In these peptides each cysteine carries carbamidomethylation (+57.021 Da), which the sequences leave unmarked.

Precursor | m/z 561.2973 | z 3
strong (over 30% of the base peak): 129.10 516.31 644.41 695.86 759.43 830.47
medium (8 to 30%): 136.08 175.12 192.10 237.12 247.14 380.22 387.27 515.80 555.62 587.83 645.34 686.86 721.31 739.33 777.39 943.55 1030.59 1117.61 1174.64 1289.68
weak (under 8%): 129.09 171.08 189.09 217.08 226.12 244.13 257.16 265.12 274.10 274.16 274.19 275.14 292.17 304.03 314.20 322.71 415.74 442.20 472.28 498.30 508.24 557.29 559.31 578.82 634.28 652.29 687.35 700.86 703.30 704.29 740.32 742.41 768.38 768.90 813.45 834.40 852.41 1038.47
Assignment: KYTDGSSLADKELVR
Confidence: 99%
Formula: C72H120N20O26 | Share of listed intensity explained: 80% | Cleavages seen: 14 of 14 | Protein match: Acyl-CoA dehydrogenase (HCBAA847_0506, A0AAI8QGJ6) | Species: Helicobacter cinaedi | Precursor neutral mass: 1680.870 Da | Stretches of unproven order: none
Peak assignments:
  175.12 y1
  274.19 y2
  387.27 y3
  516.31 y4
  644.41 y5
  322.71 y5^2
  759.43 y6
  380.22 y6^2
  830.47 y7
  415.74 y7^2
  943.55 y8
  472.28 y8^2
  1030.59 y9
  515.80 y9^2
  1117.61 y10
  559.31 y10^2
  1174.64 y11
  587.83 y11^2
  1289.68 y12
  645.34 y12^2
  695.86 y13^2
  777.39 y14^2
  292.17 b2
  508.24 b4
  652.29 b6
  739.33 b7
  852.41 b8
  1038.47 b10
  257.16 y2-NH3
  498.30 y4-H2O
  314.20 y5-NH3^2
  742.41 y6-NH3
  813.45 y7-NH3
  578.82 y11-H2O^2
  686.86 y13-H2O^2
  687.35 y13-NH3^2
  768.38 y14-H2O^2
  274.16 b2-H2O
  275.14 b2-NH3
  634.28 b6-H2O
  721.31 b7-H2O
  834.40 b8-H2O
  555.62 precursor-NH3^3
  189.09 int. TD-CO
  217.08 int. TD
  237.12 int. YT-CO
  244.13 int. DK
  265.12 int. YT
  274.10 int. TDG
  136.08 imm Y

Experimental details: The sample derives from Helicobacter cinaedi CCUG 18818 = ATCC BAA-847. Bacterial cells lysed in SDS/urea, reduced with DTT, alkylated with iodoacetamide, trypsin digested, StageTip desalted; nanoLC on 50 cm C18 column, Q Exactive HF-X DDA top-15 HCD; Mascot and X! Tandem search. Sample conditions: strain: ATCC BAA-847. Protease used: trypsin.